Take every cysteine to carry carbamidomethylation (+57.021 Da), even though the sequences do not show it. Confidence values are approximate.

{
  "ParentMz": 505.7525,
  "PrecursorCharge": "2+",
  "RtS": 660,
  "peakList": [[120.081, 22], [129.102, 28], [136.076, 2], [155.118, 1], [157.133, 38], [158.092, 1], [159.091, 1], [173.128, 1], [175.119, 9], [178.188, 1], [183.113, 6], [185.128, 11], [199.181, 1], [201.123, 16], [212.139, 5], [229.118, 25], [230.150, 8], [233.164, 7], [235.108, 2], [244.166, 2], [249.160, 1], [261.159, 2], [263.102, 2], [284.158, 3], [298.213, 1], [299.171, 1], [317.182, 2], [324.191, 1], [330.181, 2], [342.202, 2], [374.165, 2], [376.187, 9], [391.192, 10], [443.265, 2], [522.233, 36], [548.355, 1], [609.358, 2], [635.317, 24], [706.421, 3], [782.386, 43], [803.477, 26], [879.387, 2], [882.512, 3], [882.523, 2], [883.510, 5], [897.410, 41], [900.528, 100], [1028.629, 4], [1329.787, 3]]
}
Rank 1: IDFLMSER, probability 99%
Modifications: none; Monoisotopic mass: 1009.4903 Da; Mass error: +0.2 ppm; Bonds covered: 6 of 7; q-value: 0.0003; Residues whose order the peaks leave open: S6-E7
What each peak is:
* 782.39 = y6
* 897.41 = y7
* 522.23 = y4
* 229.12 = b2
* 635.32 = y5
* 120.08 = Imm-F
* 201.12 = a2
* 391.19 = y3
* 175.12 = y1
* 376.19 = b3
* 233.16 = int(FL-28)
* 261.16 = int(FL)
* 374.17 = y3-17
* 263.10 = int(DF)
* 235.11 = int(DF-28)
* 158.09 = y1-17

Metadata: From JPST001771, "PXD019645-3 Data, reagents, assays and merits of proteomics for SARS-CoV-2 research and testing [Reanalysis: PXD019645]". Sample details: material: cells. Proteins were subjected to digestion with trypsin. For these measurements the instrument was Orbitrap Fusion Lumos.